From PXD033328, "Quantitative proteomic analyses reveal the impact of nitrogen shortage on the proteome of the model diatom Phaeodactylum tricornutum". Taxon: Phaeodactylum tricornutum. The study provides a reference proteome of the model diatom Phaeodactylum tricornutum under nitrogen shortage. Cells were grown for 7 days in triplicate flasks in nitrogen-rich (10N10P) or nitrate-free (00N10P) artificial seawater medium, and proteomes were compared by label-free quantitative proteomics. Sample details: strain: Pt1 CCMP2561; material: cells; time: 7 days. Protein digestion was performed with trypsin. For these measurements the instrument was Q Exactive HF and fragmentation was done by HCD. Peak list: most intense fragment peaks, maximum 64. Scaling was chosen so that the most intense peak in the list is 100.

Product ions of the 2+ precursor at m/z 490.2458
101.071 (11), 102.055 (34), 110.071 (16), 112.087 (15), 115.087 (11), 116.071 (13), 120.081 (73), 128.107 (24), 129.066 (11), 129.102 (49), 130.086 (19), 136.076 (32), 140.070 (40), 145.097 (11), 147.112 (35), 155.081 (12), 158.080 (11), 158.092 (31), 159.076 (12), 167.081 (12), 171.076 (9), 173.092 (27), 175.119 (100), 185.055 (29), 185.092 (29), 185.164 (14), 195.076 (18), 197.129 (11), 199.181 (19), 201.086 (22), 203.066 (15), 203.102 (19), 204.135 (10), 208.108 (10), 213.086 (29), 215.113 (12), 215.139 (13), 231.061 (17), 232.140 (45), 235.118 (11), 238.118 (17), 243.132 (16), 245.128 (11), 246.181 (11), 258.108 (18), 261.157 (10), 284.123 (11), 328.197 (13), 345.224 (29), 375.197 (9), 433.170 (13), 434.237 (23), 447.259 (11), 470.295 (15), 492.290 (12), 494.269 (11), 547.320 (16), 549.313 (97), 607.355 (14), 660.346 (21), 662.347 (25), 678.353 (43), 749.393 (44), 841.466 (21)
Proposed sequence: ETAEGFLGR
Reliability: 0.99
Calculated monoisotopic mass: 978.4771 Da
Matched intensity: 51%
Protein: Heat shock protein 70 (PTTT1_LOCUS3339, A0A8J9X113)
Protein positions: 107-115
Neutral mass: 978.477 Da
Order taken from the database: E1-T2
Identified fragments:
m/z 175.119: y1
m/z 232.140: y2
m/z 345.224: y3
m/z 492.290: y4
m/z 549.313: y5
m/z 678.353: y6
m/z 749.393: y7
m/z 375.197: y7^2
m/z 158.092: y1-NH3
m/z 215.113: y2-NH3
m/z 328.197: y3-NH3
m/z 660.346: y6-H2O
m/z 213.086: b2-H2O
m/z 284.123: b3-H2O
m/z 102.055: a1
m/z 203.102: a2
m/z 145.097: internal TA-CO
m/z 155.081: internal TA-H2O
m/z 173.092: internal TA
m/z 201.086: internal AE
m/z 258.108: internal AEG
m/z 261.157: internal FL
m/z 112.087: immonium R-NH3
m/z 120.081: immonium F